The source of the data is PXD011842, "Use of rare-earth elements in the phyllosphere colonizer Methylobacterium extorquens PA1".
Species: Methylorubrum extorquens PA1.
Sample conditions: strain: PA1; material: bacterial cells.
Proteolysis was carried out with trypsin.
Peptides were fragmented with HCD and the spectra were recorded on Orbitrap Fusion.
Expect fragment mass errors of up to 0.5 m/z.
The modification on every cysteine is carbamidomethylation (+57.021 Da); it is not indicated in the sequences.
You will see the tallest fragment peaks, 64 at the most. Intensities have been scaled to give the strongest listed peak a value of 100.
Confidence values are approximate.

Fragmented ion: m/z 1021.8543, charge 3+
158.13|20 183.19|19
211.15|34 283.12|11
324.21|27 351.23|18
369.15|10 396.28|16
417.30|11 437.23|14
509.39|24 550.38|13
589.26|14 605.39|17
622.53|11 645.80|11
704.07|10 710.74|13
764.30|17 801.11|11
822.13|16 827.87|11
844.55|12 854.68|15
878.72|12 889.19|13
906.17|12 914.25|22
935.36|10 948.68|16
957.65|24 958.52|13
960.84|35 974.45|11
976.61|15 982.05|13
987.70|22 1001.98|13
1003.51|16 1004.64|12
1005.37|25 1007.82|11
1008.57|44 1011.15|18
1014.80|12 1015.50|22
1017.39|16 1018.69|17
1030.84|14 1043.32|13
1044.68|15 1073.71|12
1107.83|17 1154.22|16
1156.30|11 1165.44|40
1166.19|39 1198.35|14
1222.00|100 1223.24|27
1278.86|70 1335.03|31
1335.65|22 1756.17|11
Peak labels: {"417.30": "y3 +LER", "844.55": "y7", "957.65": "y8 +L", "1007.82": "y18^2", "1043.32": "y19^2 +A", "1107.83": "y20^2 +E", "1165.44": "y21^2 +D", "1222.00": "y22^2 +L", "1335.03": "y24^2 +LL", "283.12": "b3 +NAP", "396.28": "b4 +I", "509.39": "b5 +L", "622.53": "b6 +L", "1156.30": "y21-18^2", "605.39": "b6-17", "976.61": "b19-18^2", "158.13": "a2 or y1-17", "958.52": "y8+i"}
Top candidate: NAPILLLDEATSALDSESEHLVQEALER - high
Theoretical neutral mass: 3062.5408 Da; Precursor error: +0.1 ppm; Share of listed intensity explained: 32%; Backbone bonds with an ion: 11 of 27; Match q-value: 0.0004; Neutral mass: 3062.541 Da; Residues whose order the peaks leave open: N1-P3, T11-H20, V22-A25, L26-R28